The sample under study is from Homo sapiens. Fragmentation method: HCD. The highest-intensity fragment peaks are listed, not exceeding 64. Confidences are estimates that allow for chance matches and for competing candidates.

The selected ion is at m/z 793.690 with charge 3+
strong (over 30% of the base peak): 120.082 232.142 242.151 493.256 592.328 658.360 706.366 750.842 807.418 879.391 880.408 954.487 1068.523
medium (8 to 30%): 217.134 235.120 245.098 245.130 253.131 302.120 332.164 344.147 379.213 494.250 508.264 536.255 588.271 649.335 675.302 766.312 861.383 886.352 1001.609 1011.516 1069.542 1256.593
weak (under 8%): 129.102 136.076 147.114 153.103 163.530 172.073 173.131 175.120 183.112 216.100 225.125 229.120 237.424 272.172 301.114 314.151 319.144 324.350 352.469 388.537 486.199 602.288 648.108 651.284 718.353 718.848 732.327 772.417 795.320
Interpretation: IDDPFSGFPM[Oxidation]GMGGFTNVNFGR - 95%
Intensity explained: 69%; From protein: DnaJ homolog subfamily B member 1 (DNAJB1, P25685); Taxon: Homo sapiens; Order not fixed by the main ion series: I1-D2, P4-F5, P9-M10, G11-M12
Matched peaks:
* 879.391 = b(8)
* 493.256 = y(4)
* 807.418 = y(7)
* 706.366 = y(6)
* 1068.523 = y(10)
* 120.082 = Imm-F
* 750.842 = y(14)++
* 232.142 = y(2)
* 954.487 = y(8)
* 592.328 = y(5)
* 1256.593 = y(12)
* 675.302 = b(6)
* 245.098 = PM[Oxidation] internal
* 1011.516 = y(9)
* 536.255 = PFSGF internal
* 588.271 = b(5)
* 245.130 = PF internal
* 379.213 = y(3)
* 302.120 = PM[Oxidation]G internal
* 217.134 = PF-CO internal
* 332.164 = PFS internal
* 344.147 = b(3)
* 861.383 = b(8)-H2O
* 314.151 = PFS-H2O internal
* 718.848 = y(14)-CH4SO++
* 732.327 = b(7)
* 175.120 = y(1)
* 229.120 = b(2)
* 319.144 = NFG internal
* 216.100 = TN internal